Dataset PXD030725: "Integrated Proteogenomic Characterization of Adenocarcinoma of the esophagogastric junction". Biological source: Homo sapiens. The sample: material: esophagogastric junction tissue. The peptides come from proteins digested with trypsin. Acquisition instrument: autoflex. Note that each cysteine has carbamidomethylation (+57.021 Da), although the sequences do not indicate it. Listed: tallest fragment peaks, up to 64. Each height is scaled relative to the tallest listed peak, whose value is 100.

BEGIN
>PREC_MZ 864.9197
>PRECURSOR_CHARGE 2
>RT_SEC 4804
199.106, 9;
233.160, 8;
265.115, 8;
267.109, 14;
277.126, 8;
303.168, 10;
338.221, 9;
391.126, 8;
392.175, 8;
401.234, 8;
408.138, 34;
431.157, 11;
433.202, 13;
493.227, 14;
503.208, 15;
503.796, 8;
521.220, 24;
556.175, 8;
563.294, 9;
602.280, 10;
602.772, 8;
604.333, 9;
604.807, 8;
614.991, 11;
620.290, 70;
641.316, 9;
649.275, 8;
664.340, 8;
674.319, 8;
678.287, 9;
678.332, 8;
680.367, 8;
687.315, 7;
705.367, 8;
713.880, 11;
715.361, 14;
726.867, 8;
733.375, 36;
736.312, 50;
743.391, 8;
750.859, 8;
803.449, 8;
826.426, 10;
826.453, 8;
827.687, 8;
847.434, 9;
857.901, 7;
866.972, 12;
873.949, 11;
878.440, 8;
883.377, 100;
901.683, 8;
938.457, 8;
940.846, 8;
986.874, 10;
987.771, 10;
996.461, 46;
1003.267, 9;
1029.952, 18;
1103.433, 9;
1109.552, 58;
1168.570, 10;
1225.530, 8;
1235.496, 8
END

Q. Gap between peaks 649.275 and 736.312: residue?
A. Measured gap 87.037 versus residue mass 87.032: a match to serine (S).

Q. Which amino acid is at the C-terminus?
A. Arginine [R].

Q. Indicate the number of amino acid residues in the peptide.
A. It contains 14 residues.

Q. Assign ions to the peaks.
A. {"433.202": "y3", "649.275": "y5", "736.312": "y6", "883.377": "y7", "996.461": "y8", "1109.552": "y9", "604.807": "y10 2+", "408.138": "b3", "521.220": "b4", "620.290": "b5", "733.375": "b6", "503.208": "b4-H2O", "602.280": "b5-H2O", "715.361": "b6-H2O", "265.115": "a2", "493.227": "a4"}

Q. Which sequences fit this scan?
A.
- EYDLVLLFSSEEER, 99%

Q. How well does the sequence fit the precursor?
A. The expected m/z is 864.9200, making the error -0.3 ppm.

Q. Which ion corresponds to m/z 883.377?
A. m/z 883.377, ion y7, the last 7 residues (FSSEEER), charge 1+.

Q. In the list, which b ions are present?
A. b3, b4, b5 and b6.

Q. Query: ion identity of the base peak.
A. m/z 883.377 = y7; the last 7 residues (FSSEEER), charge 1+.